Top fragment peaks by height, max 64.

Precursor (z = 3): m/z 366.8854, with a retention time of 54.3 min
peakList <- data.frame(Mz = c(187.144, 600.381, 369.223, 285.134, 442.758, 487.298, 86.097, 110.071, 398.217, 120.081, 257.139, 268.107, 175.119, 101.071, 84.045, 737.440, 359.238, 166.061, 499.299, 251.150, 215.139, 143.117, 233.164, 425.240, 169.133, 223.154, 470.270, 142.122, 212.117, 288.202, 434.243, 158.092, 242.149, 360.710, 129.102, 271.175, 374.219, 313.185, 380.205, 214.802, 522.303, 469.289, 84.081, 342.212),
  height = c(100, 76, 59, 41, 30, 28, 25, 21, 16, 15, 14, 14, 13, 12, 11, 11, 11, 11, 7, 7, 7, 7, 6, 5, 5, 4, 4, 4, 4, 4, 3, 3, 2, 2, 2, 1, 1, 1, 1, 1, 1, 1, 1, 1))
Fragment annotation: y1 = 175.12; y2 = 288.20; y3 = 359.24; y4 = 487.30; y5 = 600.38; y6 = 737.44; y6^2 = 369.22; y7^2 = 442.76; y8^2 = 499.30; b2 = 215.14; y1-NH3 = 158.09; y2-NH3 = 271.18; y3-NH3 = 342.21; y4-H2O = 469.29; y4-NH3 = 470.27; y6-NH3^2 = 360.71; y7-NH3^2 = 434.24; a2 = 187.14; int HL-CO = 223.15; int LQ = 242.15; int HL = 251.15; int FH-CO = 257.14; int FH = 285.13; int LQA = 313.19; int LFH = 398.22; immonium Q-NH3 = 84.05; immonium L/I = 86.10; immonium Q = 101.07; immonium H = 110.07; immonium F = 120.08
Plausible peptides:
* TLFHLQALR	99%
Mods: none
Molecular formula: C51H83N15O12
Calculated mass: 1097.6346 Da
Explained intensity: 89%
Taxon: Nasonia vitripennis
Neutral mass: 1097.634 Da
Residues the ladder does not order: none

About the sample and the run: This sample is of Nasonia vitripennis origin. The enzyme used for digestion was trypsin. Measurements were performed with Q Exactive HF as the instrument.